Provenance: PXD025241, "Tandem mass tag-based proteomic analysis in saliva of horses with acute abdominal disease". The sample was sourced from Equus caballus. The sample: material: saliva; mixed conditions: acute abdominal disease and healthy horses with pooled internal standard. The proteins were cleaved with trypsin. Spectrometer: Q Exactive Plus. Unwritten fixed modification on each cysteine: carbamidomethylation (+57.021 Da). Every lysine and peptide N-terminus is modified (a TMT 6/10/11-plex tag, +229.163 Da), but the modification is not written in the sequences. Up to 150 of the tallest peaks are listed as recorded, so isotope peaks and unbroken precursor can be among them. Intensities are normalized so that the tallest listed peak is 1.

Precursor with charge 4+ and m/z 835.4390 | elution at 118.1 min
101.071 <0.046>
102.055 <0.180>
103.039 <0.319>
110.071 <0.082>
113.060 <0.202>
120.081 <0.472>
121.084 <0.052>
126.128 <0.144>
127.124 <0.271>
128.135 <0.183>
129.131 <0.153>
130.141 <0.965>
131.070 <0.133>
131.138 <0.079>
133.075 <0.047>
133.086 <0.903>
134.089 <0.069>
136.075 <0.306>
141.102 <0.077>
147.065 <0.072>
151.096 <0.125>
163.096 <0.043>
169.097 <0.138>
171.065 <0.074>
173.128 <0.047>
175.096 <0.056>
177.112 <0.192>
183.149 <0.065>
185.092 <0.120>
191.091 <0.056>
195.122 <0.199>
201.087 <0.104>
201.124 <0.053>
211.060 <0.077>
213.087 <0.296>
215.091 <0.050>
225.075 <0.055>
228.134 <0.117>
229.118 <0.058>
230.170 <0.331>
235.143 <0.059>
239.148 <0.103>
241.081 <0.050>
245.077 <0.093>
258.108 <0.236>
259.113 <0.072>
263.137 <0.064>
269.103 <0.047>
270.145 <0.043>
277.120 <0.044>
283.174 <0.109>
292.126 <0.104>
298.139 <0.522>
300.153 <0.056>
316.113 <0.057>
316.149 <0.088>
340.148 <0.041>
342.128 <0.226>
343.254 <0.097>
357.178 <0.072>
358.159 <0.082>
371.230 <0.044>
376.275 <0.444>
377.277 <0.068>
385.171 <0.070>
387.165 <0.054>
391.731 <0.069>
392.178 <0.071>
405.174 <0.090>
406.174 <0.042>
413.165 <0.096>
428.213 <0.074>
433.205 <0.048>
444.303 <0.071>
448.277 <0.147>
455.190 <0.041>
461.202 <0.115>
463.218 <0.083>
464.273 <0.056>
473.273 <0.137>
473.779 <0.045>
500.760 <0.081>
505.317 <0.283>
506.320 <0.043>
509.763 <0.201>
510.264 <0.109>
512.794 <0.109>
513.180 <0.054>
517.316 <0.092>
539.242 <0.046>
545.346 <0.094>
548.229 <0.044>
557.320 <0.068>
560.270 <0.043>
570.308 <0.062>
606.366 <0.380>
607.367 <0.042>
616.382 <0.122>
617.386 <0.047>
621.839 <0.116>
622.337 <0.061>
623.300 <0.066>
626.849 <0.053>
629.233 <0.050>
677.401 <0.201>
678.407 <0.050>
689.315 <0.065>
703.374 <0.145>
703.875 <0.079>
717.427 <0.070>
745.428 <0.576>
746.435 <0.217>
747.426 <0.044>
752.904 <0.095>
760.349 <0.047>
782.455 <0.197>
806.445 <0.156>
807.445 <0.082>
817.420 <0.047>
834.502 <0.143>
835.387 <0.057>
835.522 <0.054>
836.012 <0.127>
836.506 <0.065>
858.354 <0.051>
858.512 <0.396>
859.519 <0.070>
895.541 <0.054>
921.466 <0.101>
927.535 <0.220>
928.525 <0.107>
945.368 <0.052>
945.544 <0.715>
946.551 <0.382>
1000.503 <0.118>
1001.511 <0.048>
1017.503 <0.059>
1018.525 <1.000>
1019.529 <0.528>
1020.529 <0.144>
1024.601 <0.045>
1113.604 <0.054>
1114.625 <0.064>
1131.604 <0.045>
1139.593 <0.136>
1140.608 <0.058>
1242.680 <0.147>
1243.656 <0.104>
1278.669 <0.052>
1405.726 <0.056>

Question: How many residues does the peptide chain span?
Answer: Residue count: 26.

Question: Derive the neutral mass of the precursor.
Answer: Neutral mass = 4 × (m/z − 1.00728) = 3337.727 Da.

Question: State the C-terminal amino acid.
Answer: Lysine, i.e. K.

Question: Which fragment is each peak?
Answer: 101.07 is immonium Q, 102.06 is immonium E, 120.08 is immonium F, 121.08 is immonium F iso1, 126.13 is tag reporter, 127.12 is tag reporter, 128.14 is tag reporter, 129.13 is tag reporter, 130.14 is tag reporter, 131.14 is tag reporter, 136.08 is immonium Y, 141.10 is internal PA-CO, 169.10 is internal PA, 173.13 is internal LS-CO, 185.09 is internal SP, 201.09 is internal AE, 201.12 is internal LS, 213.09 is internal PD, 228.13 is internal VQ, 229.12 is internal VE, 230.17 is whole tag, 235.14 is internal YV-CO, 245.08 is internal DE, 258.11 is internal QE, 259.11 is internal QE iso1, 263.14 is internal YV, 277.12 is internal EF, 298.14 is internal PAE, 300.15 is internal VEA, 316.11 is internal DEA, 342.13 is internal PDE, 357.18 is internal VQE, 376.28 is y1, 377.28 is y1 iso1, 385.17 is internal SPAE, 387.17 is internal QEF-H2O, 392.18 is internal EYV, 405.17 is internal QEF, 406.17 is internal QEF iso1, 413.17 is internal PDEA, 428.21 is internal EAVQ, 444.30 is b2, 461.20 is internal PAEY, 463.22 is internal AEYV, 500.76 is y7-H2O²⁺, 505.32 is y2, 506.32 is y2 iso1, 509.76 is y7²⁺, 510.26 is y7²⁺ iso1, 545.35 is b3, 560.27 is internal PAEYV, 606.37 is y3, 607.37 is y3 iso1, 616.38 is b4, 617.39 is b4 iso1, 677.40 is y4, 678.41 is y4 iso1, 689.32 is internal PAEYVE, 745.43 is b5, 746.44 is b5 iso1, 806.45 is y5, 807.45 is y5 iso1, 858.51 is b6, 859.52 is b6 iso1, 921.47 is y6, 927.54 is b7-H2O, 945.54 is b7, 946.55 is b7 iso1, 1000.50 is y7-H2O, 1001.51 is y7-H2O iso1, 1018.53 is y7, 1019.53 is y7 iso1, 1020.53 is y7 iso2, 1113.60 is y8-H2O, 1131.60 is y8, 1242.68 is b10, 1278.67 is y9, 1405.73 is b11

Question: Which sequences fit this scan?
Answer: TITAELSPAEYVEAVQEFIPDEATEK (near certain, 99%)

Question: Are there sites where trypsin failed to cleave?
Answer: The peptide contains none.